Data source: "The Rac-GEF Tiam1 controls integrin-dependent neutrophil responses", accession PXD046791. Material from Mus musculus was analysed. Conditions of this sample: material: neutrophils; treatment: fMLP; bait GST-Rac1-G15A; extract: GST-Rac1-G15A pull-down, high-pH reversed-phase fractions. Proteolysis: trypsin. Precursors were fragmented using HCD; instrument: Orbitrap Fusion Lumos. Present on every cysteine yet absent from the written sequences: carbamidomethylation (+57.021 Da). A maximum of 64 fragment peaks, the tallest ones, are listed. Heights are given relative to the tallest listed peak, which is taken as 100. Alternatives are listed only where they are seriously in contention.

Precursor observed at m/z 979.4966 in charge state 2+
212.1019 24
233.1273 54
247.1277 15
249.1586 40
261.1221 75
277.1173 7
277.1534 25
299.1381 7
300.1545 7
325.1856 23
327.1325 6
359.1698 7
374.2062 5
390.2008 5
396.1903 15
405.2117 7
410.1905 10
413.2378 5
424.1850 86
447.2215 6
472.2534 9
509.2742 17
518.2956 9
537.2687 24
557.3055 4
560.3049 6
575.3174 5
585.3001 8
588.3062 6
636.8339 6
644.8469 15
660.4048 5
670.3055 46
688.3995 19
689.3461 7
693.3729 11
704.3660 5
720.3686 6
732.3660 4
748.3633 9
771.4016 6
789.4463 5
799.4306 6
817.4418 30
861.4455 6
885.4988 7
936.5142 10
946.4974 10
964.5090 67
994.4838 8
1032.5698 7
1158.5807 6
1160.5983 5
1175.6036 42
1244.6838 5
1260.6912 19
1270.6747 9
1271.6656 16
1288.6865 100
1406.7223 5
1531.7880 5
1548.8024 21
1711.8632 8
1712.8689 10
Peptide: KFELGLEFPNLPYYID [almost certain]
Calculated monoisotopic mass: 1956.9873 Da; Share of listed intensity explained: 90%; Cleavages seen: 11 of 15; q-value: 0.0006; Protein: Glutathione S-transferase class-mu 26 kDa isozyme (P08515); Position in protein: 45-60; Protein's organism: Schistosoma japonicum; Precursor neutral mass: 1956.979 Da; Cleavage: one end was not made by the enzyme
Fragment matches: y2 (247.1277), y3 (410.1905), y5 (670.3055), y8 (994.4838), b3 (405.2117), b4 (518.2956), b5 (575.3174), b6 (688.3995), b7 (817.4418), b8 (964.5090), b10 (1175.6036), b10++ (588.3062), b11 (1288.6865), b11++ (644.8469), b12++ (693.3729), b13 (1548.8024), b14 (1711.8632), b5-H2O (557.3055), b7-H2O (799.4306), b8-H2O (946.4974), b10-NH3 (1158.5807), b11-H2O (1270.6747), b11-NH3 (1271.6656), b13-NH3 (1531.7880), a6 (660.4048), a7 (789.4463), a8 (936.5142), a11 (1260.6912), int(PN) (212.1019), int(PY-CO) (233.1273), int(YI-CO) (249.1586), int(PY) (261.1221), int(FE) (277.1173), int(YI) (277.1534), int(YY-CO) (299.1381), int(ELG) (300.1545), int(PNL) (325.1856), int(YY) (327.1325), int(FPN) (359.1698), int(LPY) (374.2062), int(FEL) (390.2008), int(ELGL) (413.2378), int(PYY) (424.1850), int(FELG) (447.2215), int(FPNL) (472.2534), int(LPYY) (537.2687), int(PNLPY) (585.3001), int(PNLPYY) (748.3633), b14 isotope (1712.8689)